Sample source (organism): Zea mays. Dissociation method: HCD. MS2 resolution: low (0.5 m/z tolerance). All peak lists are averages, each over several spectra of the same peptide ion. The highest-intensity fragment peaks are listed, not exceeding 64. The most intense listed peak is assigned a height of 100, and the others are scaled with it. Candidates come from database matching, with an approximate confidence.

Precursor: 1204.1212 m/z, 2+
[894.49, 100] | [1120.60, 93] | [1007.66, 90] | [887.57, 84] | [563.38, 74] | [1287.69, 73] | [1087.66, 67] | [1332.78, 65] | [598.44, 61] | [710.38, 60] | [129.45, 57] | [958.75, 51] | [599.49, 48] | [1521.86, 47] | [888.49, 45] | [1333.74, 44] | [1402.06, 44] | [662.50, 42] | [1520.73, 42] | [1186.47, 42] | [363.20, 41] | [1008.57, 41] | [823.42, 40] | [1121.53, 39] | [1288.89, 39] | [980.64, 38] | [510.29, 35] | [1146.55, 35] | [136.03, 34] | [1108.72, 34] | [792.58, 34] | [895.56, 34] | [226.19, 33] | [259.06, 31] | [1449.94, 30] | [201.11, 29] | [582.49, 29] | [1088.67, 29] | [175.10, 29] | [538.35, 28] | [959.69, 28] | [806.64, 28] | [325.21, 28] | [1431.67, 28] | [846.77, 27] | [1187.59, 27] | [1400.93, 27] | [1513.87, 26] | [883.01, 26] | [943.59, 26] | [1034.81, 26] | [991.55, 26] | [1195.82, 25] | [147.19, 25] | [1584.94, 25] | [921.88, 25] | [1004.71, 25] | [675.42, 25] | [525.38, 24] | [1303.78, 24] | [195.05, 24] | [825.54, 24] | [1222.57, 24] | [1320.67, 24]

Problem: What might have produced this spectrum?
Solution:
  AAEEHGDLALITVEAPQVTVSEK, probability 0.99

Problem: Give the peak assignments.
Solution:
147.19	y1
363.20	y3
563.38	y5
662.50	y6
887.57	y8
958.75	y9
1087.66	y10
1287.69	y12
1400.93	y13
1513.87	y14
1584.94	y15
538.35	b5
710.38	b7
823.42	b8
894.49	b9
1007.66	b10
1120.60	b11
1320.67	b13
1449.94	b14
1520.73	b15
510.29	a5
888.49	y8 iso1
895.56	b9 iso1
959.69	y9 iso1
1008.57	b10 iso1
1088.67	y10 iso1
1121.53	b11 iso1
1288.89	y12 iso1
1521.86	b15 iso1

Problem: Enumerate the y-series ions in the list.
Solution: y1, y3, y5, y6, y8, y9, y10, y12, y13, y14 and y15.

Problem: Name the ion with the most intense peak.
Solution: The peak at m/z 894.49 belongs to b9, i.e. the first 9 residues (AAEEHGDLA), charge 1+.

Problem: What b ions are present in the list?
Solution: b5, b7, b8, b9, b10, b11, b13, b14 and b15.

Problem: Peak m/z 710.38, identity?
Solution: The ion b7 gives the peak at m/z 710.38; it corresponds to the first 7 residues (AAEEHGD), charge 1+.